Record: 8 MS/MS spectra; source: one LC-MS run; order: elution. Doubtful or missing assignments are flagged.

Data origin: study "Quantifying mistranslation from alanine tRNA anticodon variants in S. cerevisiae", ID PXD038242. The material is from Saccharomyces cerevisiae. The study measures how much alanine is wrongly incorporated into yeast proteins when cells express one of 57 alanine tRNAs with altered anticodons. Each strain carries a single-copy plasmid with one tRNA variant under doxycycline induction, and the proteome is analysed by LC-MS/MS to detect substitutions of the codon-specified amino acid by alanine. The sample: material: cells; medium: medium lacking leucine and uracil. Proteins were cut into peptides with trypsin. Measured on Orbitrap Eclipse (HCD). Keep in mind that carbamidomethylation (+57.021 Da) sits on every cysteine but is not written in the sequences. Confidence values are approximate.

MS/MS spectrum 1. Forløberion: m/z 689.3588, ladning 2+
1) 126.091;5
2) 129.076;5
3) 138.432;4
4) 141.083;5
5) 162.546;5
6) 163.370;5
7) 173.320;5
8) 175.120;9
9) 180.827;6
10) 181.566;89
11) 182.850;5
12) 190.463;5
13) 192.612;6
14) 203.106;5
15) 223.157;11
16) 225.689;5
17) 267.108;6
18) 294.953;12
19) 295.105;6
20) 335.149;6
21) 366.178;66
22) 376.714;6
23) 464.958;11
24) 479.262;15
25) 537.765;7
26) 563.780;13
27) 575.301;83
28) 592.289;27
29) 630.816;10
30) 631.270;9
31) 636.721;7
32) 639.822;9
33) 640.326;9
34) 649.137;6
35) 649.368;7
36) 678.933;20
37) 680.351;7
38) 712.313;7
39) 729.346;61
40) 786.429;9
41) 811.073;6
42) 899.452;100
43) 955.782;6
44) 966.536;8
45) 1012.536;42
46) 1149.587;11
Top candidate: VEHIK[+42.0106]HSK[+42.0106]CR - fairly confident, 90%
PTMs: acetylation on K5 and acetylation on K8 | Molecular formula: C58H96N20O17S | Neutral mass: 1376.703 Da
Annotation: 126.091 imm. K(ac)-NH3, 175.120 y1, 267.108 int EH, 335.149 y2, 366.178 b3, 479.262 b4, 575.301 y8²⁺, 592.289 y4, 630.816 y9-H2O²⁺, 639.822 y9²⁺, 640.326 y9²⁺+i, 649.368 b5, 680.351 precursor-H2O²⁺, 729.346 y5, 786.429 b6, 899.452 y6, 1012.536 y7, 1149.587 y8

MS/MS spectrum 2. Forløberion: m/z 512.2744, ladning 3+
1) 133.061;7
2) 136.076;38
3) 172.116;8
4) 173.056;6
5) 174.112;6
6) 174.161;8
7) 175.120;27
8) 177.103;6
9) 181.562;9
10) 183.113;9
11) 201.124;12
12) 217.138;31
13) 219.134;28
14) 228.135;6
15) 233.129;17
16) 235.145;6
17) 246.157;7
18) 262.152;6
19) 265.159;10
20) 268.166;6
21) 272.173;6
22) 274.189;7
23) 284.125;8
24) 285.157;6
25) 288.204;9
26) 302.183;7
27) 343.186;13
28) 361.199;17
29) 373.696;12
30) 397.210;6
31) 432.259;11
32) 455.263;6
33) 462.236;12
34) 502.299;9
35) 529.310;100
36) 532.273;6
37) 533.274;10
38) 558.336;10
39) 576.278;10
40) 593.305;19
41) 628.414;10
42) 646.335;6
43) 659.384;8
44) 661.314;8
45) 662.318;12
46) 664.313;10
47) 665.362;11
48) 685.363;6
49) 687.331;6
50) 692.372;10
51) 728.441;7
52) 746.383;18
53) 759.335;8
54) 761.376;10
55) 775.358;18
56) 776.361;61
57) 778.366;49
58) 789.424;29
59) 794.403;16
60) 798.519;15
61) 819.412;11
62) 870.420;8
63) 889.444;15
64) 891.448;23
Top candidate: YQK[+42.0106]NK[+42.0106]PYPK[+42.0106]SR - tentative, 60% or [+42.0106]-YQKNK[+42.0106]PYPK[+42.0106]SR - doubtful, 10%
The peaks do not settle the modification site.
Neutral mass: 1533.801 Da
Annotation (first sequence): 136.076 imm. Y, 175.120 y1, 262.152 y2, 265.159 y4²⁺, 373.696 b5²⁺, 432.259 y3, 455.263 int K[+42.0106]NK[+42.0106], 462.236 b3, 529.310 y4, 576.278 b4, 692.372 y5, 746.383 b5, 789.424 y6

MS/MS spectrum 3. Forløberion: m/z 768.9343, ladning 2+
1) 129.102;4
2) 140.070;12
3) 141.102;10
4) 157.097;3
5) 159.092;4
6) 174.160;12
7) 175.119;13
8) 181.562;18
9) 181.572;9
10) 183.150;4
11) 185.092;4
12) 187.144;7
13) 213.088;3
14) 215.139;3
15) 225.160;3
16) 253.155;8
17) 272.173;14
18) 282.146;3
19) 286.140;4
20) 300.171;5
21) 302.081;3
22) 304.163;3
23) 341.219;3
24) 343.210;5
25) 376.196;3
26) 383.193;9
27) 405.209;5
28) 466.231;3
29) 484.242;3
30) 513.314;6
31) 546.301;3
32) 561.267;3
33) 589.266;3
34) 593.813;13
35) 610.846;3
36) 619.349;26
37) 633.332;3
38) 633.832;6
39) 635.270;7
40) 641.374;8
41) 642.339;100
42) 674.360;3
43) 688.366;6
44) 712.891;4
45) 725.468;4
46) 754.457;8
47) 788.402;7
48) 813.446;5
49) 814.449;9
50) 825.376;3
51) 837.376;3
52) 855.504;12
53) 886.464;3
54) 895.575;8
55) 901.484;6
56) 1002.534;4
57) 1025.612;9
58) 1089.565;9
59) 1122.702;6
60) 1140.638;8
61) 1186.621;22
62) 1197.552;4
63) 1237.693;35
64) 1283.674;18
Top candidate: IWPDK[+42.0106]TIQK[+42.0106]APR - fairly confident, 90%
PTMs: acetylation on K5 and acetylation on K9 | Molecular formula: C71H113N19O19 | Neutral mass: 1535.854 Da
Annotation: 159.092 imm. W, 175.119 y1, 272.173 y2, 300.171 b2, 343.210 y3, 383.193 int PDK[+42.0106], 484.242 int PDK[+42.0106]T, 513.314 y4, 619.349 y10²⁺, 641.374 y5, 754.457 y6, 855.504 y7, 1025.612 y8, 1140.638 y9, 1237.693 y10

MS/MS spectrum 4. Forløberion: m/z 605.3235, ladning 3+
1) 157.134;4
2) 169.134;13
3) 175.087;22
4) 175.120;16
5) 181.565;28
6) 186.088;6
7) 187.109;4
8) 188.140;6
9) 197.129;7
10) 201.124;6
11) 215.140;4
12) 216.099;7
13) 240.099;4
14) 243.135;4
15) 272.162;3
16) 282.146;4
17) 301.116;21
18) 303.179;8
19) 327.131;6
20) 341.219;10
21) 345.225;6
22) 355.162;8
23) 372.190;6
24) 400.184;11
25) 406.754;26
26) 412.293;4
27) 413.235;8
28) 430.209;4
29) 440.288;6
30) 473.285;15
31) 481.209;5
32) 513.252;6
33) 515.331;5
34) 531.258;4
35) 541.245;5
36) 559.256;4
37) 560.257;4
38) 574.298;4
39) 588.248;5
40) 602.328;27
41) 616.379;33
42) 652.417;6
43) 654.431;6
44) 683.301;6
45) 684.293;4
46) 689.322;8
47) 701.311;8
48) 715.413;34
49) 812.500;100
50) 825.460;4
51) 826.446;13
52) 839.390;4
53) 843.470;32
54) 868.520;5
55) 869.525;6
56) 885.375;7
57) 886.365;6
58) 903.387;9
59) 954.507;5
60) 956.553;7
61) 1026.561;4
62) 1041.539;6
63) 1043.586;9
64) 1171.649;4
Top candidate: ANDVIEQSLQLEK[+42.0106]QR via the M+1 peak - confident, 99%
PTMs: acetylation on K13 | Molecular formula: C76H129N23O28 | Neutral mass: 1812.949 Da (M+1 peak)
Annotation: 175.120 y1, 186.088 b2, 301.116 b3, 303.179 y2, 372.190 a4, 400.184 b4, 413.235 y6-H2O²⁺, 473.285 y3, 602.328 y4, 715.413 y5, 825.460 y6-H2O, 826.446 y6-NH3, 839.390 b8-H2O, 843.470 y6, 956.553 y7, 1026.561 y8-NH3, 1043.586 y8, 1171.649 y9

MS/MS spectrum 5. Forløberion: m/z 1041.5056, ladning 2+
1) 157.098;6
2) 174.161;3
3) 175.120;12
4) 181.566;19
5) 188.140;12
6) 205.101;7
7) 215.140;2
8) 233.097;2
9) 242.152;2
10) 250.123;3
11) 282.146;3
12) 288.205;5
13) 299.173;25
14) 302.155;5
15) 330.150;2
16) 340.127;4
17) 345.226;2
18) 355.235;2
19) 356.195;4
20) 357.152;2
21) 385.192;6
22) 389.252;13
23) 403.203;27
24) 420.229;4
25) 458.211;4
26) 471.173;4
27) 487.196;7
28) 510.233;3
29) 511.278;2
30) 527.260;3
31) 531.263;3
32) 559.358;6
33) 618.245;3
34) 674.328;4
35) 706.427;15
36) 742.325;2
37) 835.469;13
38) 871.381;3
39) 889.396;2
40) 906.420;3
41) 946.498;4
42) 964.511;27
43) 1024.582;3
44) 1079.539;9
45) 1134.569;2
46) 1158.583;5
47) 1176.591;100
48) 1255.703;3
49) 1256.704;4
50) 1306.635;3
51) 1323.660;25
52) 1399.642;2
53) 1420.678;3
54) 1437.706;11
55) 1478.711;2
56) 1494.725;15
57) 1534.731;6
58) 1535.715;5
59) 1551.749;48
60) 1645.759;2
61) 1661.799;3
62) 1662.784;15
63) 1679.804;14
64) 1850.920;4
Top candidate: TMK[+42.0106]QGGNFPDEEFK[+42.0106]TLR - fairly confident, 90%
PTMs: acetylation on K3 and acetylation on K14 | Molecular formula: C91H140N24O30S | Neutral mass: 2080.997 Da
Annotation: 175.120 y1, 205.101 a2, 215.140 int TL, 233.097 b2, 288.205 y2, 299.173 int K[+42.0106]Q, 302.155 int MK[+42.0106], 356.195 int K[+42.0106]QG, 357.152 int QGGN, 385.192 b3-H2O, 389.252 y3, 403.203 b3, 471.173 int PDEE, 531.263 b4, 559.358 y4, 618.245 int PDEEF, 706.427 y5, 742.325 b7-NH3, 835.469 y6, 889.396 b8-NH3, 906.420 b8, 946.498 y7-H2O, 964.511 y7, 1079.539 y8, 1158.583 y9-H2O, 1176.591 y9, 1306.635 y10-NH3, 1323.660 y10, 1420.678 y11-NH3, 1437.706 y11, 1494.725 y12, 1534.731 y13-NH3, 1551.749 y13, 1661.799 y14-H2O, 1662.784 y14-NH3, 1679.804 y14

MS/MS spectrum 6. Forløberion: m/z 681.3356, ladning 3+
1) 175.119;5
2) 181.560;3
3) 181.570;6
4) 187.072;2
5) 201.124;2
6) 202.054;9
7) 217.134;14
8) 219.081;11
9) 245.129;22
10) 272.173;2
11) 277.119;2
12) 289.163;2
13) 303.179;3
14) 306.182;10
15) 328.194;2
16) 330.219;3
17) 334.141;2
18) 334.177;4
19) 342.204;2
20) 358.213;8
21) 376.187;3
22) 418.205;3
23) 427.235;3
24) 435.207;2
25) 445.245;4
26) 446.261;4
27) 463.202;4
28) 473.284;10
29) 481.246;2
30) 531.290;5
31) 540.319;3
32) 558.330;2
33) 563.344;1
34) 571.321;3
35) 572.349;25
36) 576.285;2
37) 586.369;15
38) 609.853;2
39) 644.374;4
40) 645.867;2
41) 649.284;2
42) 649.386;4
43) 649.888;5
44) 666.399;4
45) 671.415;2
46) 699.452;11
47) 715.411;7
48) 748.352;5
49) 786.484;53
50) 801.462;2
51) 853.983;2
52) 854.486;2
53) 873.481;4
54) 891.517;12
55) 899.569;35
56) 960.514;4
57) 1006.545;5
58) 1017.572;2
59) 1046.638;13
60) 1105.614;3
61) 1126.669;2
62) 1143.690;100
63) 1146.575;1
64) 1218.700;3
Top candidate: K[+42.0106]SEDFVFGESSAALLENR via the M+1 peak - fairly confident, 90%
PTMs: acetylation on K1 | Molecular formula: C89H137N23O32 | Neutral mass: 2040.985 Da (M+1 peak)
Annotation: 175.119 y1, 289.163 y2, 358.213 y6²⁺, 418.205 y3, 531.290 y4, 644.374 y5, 649.284 b5, 715.411 y6, 748.352 b6, 873.481 y8, 960.514 y9, 1146.575 y11

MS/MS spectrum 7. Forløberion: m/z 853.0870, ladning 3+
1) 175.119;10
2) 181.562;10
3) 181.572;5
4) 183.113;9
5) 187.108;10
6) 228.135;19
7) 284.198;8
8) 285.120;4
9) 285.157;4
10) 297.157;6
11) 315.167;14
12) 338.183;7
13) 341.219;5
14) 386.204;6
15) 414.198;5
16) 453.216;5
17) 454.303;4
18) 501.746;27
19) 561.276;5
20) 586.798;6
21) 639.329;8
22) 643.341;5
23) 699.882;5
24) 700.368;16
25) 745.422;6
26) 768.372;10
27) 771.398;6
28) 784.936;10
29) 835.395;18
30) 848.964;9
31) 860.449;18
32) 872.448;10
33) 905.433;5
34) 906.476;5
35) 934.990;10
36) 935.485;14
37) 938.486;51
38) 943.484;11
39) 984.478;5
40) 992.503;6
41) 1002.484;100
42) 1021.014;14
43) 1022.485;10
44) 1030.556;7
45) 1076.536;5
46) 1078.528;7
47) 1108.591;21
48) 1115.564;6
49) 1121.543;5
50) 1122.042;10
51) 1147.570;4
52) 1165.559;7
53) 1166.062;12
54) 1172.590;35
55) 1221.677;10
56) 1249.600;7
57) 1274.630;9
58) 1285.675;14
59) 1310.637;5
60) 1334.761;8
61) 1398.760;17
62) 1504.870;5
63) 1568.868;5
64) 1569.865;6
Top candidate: GAVSSDGN[+0.9840]GDGAGILLGIPHEFM[+15.9949]K[+42.0106]R - fairly confident, 90%
PTMs: deamidation on N8, oxidation on M23 and acetylation on K24 | Molecular formula: C109H173N31O38S | Neutral mass: 2556.239 Da
Annotation: 175.119 y1, 187.108 int VS, 228.135 b3, 284.198 int GIL, 297.157 b4-H2O, 315.167 b4, 453.216 y6²⁺, 501.746 y7²⁺, 586.798 y9²⁺, 639.329 y4, 643.341 y10²⁺, 699.882 y11²⁺, 768.372 y5, 784.936 y13²⁺, 848.964 y15²⁺, 905.433 y6, 906.476 y16²⁺, 934.990 y17²⁺, 935.485 y17²⁺+i, 938.486 y7-CH4SO, 984.478 y7-H2O, 992.503 y18²⁺, 1002.484 y7, 1021.014 y19²⁺, 1078.528 y20²⁺, 1108.591 y9-CH4SO, 1115.564 y8, 1122.042 y21²⁺, 1165.559 y22²⁺, 1166.062 y22²⁺+i, 1172.590 y9, 1221.677 y10-CH4SO, 1285.675 y10, 1334.761 y11-CH4SO, 1398.760 y11, 1504.870 y13-CH4SO, 1568.868 y13, 1569.865 y13+i

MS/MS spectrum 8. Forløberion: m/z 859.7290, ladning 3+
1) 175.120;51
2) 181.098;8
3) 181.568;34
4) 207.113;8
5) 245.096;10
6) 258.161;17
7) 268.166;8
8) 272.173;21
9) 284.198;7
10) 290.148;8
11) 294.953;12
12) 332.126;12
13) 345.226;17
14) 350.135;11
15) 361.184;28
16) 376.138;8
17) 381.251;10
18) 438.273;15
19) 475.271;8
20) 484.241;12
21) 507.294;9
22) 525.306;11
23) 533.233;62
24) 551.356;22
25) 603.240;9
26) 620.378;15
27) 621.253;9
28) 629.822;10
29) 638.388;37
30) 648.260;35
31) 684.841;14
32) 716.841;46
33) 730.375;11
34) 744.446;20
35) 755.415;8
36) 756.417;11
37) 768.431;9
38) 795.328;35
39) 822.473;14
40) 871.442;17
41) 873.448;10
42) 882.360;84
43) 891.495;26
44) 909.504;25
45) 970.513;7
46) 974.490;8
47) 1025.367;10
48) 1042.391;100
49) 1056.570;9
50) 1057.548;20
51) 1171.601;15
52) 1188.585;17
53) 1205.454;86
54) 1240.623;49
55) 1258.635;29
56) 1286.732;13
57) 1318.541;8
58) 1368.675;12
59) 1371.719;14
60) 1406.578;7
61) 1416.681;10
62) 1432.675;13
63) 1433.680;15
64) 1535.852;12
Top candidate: [+42.0106]-LPKGLSPSSFDSLYCSFDGDADR via the M+1 peak - leaning, 70% or LPK[+42.0106]GLSPSSFDSLYCSFDGDADR via the M+1 peak - doubtful, 25%
The peaks do not settle the modification site.
Neutral mass: 2576.165 Da (M+1 peak)
Annotation (first sequence): 175.120 y1, 181.098 y3²⁺, 290.148 y2, 332.126 int SFD-H2O, 350.135 int SFD, 361.184 y3, 381.251 b3, 438.273 b4, 533.233 y5, 551.356 b5, 620.378 b6-H2O, 621.253 int PSSFDS, 629.822 b12²⁺, 638.388 b6, 648.260 y6, 795.328 y7, 822.473 b8, 882.360 y8, 891.495 b9-H2O, 909.504 b9, 1025.367 y9-NH3, 1042.391 y9, 1056.570 b10, 1171.601 b11, 1205.454 y10, 1240.623 b12-H2O, 1258.635 b12, 1318.541 y11, 1371.719 b13